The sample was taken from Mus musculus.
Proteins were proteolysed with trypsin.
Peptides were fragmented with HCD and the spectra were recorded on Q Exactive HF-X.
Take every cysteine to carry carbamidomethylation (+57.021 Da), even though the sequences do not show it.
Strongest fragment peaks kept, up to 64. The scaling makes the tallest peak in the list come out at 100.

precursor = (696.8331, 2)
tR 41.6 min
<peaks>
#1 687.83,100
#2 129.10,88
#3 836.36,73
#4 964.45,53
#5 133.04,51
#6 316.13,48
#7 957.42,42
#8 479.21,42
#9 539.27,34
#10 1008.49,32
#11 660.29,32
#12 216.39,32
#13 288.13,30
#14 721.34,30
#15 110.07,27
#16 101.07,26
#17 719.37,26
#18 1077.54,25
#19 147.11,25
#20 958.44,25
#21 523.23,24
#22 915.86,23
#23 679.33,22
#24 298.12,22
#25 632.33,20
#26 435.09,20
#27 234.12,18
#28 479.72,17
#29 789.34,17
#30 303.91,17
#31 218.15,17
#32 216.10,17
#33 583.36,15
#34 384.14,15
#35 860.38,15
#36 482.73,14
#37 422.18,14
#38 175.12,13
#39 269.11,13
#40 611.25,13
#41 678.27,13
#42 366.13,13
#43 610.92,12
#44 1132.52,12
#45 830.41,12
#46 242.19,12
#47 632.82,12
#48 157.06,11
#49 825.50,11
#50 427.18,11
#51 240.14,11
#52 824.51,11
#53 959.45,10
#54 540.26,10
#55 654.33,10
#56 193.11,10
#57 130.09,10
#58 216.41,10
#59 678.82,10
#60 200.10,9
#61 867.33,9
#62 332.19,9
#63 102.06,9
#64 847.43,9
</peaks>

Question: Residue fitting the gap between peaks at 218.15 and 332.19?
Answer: gap=114.04; residue=asparagine (N); residue mass=114.04

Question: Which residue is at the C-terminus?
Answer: Lysine, i.e. K.

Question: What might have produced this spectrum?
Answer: EWLKDTCGANAK - firm, 99%

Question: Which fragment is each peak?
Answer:
a1: 102.06
y1-H2O: 129.10
y1-NH3: 130.09
imm(C(cam)): 133.04
y1: 147.11
y2: 218.15
a2: 288.13
b2-H2O: 298.12
b2: 316.13
y3: 332.19
y9++: 482.73
y10++: 539.27
b5-H2O: 654.33
precursor-H2O++: 687.83
y8: 836.36
y9: 964.45
y10: 1077.54